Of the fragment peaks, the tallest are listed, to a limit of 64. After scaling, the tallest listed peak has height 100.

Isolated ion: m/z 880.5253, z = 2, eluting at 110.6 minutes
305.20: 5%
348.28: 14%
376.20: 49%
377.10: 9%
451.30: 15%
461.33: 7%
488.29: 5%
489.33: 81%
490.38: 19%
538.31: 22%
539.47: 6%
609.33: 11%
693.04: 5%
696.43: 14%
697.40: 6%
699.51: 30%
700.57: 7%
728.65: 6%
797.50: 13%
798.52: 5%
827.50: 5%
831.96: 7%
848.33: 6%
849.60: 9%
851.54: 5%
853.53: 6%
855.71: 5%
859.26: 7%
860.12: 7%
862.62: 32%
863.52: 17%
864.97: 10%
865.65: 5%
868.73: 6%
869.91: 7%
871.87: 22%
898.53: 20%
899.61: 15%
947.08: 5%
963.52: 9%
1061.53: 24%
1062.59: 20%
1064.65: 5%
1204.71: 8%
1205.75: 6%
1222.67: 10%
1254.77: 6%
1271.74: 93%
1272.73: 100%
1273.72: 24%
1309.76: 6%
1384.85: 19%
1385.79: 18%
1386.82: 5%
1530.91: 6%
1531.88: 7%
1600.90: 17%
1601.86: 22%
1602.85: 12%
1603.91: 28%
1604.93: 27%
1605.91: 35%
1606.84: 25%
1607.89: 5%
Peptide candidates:
* [TMTpro]-ALPIYTTSASK[TMTpro] [confident, 99%]
Chemical formula: C68[13C]14H136N14[15N]4O23
Calculated monoisotopic mass: 1759.0377 Da
Precursor error: -0.9 ppm
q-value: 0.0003
Protein: Palmitoyltransferase ZDHHC20 (ZDHHC20, Q5W0Z9)
Residues: 113-123
Taxon: Homo sapiens
Neutral mass: 1759.036 Da
Marked peaks:
ion	m/z
y9	1271.74
b2	489.33
b1	376.20
b5	862.62
b4	699.51
y7	1061.53
y2	538.31
parent-H2O++	871.87
y6	898.53
y7 isotope	1062.59
b2 isotope	490.38
y10	1384.85
y10 isotope	1385.79
b5 isotope	863.52
y6 isotope	899.61
y1	451.30
y4	696.43
a1	348.28
y5	797.50
y3	609.33
b9	1222.67
b6	963.52
b1 isotope	377.10
b9-H2O	1204.71
a2	461.33
b4 isotope	700.57
y4 isotope	697.40
b9-H2O isotope	1205.75
y2 isotope	539.47
b10	1309.76
y9-NH3	1254.77
y10++	693.04
b7	1064.65
y5 isotope	798.52

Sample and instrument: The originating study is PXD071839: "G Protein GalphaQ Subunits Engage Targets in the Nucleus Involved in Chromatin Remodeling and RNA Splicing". Taxon: Homo sapiens. The digesting enzyme was trypsin. The spectra come from Orbitrap Fusion, and fragmentation was by CID. Expect fragment mass errors of up to 0.5 m/z.